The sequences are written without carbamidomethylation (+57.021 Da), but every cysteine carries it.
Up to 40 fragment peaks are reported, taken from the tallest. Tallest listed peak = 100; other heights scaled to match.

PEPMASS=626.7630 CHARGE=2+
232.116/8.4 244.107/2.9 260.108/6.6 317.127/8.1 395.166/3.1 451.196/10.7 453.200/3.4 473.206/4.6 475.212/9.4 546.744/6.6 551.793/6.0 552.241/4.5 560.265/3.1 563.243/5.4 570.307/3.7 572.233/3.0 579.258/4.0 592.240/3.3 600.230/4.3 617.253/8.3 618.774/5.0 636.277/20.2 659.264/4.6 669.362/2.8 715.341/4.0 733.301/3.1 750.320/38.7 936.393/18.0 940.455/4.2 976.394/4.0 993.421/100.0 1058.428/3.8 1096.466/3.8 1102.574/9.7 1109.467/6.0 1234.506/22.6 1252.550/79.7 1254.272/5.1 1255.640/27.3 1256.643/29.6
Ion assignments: 451.20 (y4); 579.26 (y5 +Q); 636.28 (y6 +G); 750.32 (y7 +N); 936.39 (y8 +W); 993.42 (y9 +G); 546.74 (y10 2+ +V); 260.11 (b2 +CV); 317.13 (b3 +G); 617.25 (b5 +WN); 733.30 (y7-NH3); 976.39 (y9-NH3); 600.23 (b5-NH3); 232.12 (a2); 244.11 (internal-GW)
Leading candidate: CVGWNGQCSGK, probability 0.99
Mods: only the fixed ones | Molecular formula: C50H77N17O17S2 | Monoisotopic mass: 1251.5125 Da | Cleavages seen: 7 of 10 | Protein: Properdin (CFP, P27918) | Measured neutral mass: 1251.511 Da | Order taken from the database: C8-K11

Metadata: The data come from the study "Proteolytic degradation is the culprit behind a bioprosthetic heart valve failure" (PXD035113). Sample: Homo sapiens. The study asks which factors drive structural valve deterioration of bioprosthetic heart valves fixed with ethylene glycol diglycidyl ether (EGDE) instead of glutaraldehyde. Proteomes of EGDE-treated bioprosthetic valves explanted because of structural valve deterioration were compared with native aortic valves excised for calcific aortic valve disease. The proteins were cleaved with trypsin. Which instrument? maXis.